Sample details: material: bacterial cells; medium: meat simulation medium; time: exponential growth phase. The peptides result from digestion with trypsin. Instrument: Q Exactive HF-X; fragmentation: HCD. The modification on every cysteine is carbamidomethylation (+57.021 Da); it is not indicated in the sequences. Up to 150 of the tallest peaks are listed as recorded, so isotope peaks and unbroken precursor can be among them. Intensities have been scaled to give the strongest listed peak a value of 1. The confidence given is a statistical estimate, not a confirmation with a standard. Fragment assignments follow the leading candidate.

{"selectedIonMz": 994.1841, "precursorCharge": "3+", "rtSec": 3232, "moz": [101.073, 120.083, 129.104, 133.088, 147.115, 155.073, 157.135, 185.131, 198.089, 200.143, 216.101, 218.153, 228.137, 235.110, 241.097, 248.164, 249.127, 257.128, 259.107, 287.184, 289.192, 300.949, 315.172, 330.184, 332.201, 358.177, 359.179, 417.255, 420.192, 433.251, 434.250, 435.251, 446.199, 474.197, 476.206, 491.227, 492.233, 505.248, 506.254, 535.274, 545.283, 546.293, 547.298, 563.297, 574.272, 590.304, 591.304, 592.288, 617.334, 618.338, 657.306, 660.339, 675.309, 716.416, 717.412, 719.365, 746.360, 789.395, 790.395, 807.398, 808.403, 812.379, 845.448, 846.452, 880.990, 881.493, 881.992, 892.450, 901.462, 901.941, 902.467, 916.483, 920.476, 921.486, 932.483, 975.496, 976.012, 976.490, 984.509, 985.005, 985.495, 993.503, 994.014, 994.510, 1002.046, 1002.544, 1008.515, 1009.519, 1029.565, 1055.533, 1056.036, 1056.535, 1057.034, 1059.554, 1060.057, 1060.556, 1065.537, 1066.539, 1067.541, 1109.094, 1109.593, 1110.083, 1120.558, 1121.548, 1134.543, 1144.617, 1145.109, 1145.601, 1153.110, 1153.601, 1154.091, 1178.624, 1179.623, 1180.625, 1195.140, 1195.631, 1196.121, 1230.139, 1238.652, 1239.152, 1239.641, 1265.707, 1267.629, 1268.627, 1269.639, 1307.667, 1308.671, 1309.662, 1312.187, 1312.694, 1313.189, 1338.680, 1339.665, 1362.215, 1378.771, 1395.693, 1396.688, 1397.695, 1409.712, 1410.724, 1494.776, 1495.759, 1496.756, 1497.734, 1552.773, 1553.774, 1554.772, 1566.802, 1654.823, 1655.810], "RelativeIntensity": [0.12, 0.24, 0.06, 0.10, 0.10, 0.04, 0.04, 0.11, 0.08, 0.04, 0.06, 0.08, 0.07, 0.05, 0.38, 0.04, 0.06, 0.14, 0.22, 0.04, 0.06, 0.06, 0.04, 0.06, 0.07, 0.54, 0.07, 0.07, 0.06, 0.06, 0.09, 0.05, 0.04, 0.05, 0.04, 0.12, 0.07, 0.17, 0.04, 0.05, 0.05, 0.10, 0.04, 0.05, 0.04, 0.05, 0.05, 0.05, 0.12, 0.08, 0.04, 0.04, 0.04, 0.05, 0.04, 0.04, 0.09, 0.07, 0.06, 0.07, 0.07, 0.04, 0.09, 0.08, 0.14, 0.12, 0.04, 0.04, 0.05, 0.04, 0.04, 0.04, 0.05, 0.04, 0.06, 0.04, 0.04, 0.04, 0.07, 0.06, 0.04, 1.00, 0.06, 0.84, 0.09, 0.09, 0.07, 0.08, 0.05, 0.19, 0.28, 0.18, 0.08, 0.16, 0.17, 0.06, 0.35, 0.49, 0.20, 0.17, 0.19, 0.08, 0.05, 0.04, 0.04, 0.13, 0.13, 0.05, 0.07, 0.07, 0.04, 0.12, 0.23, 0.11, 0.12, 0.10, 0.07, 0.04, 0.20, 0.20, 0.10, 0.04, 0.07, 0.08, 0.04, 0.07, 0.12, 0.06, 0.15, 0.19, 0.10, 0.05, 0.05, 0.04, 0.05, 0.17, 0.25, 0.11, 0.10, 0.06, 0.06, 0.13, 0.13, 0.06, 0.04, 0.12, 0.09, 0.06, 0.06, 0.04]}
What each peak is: 101.073 imm. Q; 120.083 imm. F; 129.104 y1-H2O+; 147.115 y1+; 200.143 y2-H2O+; 218.153 y2+; 241.097 b2-H2O+; 259.107 b2+; 330.184 a3+; 358.177 b3+; 359.179 b3+ 13C; 505.248 b4+; 506.254 b4+ 13C; 574.272 b5-H2O+; 592.288 b5+; 746.360 b7-H2O+; 880.990 y16++; 881.493 y16++ 13C; 881.992 y16++ 13C2; 916.483 y8+; 976.490 b18++; 1002.046 y18++; 1002.544 y18++ 13C; 1029.565 y9+; 1059.554 y19++; 1060.057 y19++ 13C; 1060.556 y19++ 13C2; 1109.094 y20++; 1109.593 y20++ 13C; 1144.617 y21++; 1145.109 y21++ 13C; 1145.601 y21++ 13C2; 1195.140 y22++; 1195.631 y22++ 13C; 1230.139 y23-NH3++; 1238.652 y23++; 1239.152 y23++ 13C; 1265.707 y11+; 1307.667 b24-H2O++; 1312.187 y24++; 1312.694 y24++ 13C; 1313.189 y24++ 13C2; 1378.771 y12+
First choice: [Carbamyl]-SQVFSTAVDNQPAVDIHVLQGERPMAK 90%
PTMs: carbamylation on the N-terminus | Precursor error: +14.5 ppm | Protein's organism: Brochothrix thermosphacta | Observed mass: 2979.530 Da | Order taken from the database: S1-Q2, N10-Q11, P12-D15, H17-V18, Q20-M25